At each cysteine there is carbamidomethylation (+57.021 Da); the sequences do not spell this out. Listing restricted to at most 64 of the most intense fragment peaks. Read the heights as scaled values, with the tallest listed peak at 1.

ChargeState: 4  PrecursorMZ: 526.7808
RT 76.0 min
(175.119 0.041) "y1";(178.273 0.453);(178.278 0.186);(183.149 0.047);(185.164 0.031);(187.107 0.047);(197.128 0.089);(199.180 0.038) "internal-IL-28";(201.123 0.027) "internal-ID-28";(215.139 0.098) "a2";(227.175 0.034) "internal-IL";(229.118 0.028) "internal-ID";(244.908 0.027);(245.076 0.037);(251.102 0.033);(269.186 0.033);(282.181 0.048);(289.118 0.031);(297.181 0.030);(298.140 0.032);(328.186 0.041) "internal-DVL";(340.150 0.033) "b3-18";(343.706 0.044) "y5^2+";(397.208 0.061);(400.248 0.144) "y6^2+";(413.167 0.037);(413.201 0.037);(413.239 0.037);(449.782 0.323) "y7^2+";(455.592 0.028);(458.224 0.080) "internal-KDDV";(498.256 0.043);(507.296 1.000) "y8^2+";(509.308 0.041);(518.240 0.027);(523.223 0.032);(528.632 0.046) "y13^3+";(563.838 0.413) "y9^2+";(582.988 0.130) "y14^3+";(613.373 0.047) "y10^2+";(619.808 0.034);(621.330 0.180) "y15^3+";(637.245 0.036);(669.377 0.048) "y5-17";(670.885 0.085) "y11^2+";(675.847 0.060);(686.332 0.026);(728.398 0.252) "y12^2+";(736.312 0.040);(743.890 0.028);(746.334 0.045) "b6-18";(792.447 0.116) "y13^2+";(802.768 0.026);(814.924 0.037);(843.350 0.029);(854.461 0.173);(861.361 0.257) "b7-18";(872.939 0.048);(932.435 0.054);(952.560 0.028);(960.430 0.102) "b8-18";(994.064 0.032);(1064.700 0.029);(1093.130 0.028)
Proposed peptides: {"EIDYKDDVLDVILNQRR": "confident"}
PTMs: none
Mass error: -0.9 ppm
Intensity explained: 63%
Bond coverage: 12 of 16
Species: Saccharomyces cerevisiae
Precursor neutral mass: 2103.094 Da
Order not fixed by the main ion series: E1-I2, L13-R16

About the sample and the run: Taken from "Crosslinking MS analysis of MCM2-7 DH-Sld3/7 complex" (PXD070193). Organism: Saccharomyces cerevisiae. Conditions of this sample: run type: fraction series; material: purified MCM2-7 double hexamer-Sld3/Sld7 protein complex; treatment: BS3 crosslinking; dose: 5 mM BS3; extract: tryptic peptides, size exclusion enriched crosslinked peptides; fraction: SEC fraction 10. Digestion protease: trypsin. Data acquired on Orbitrap Fusion Lumos.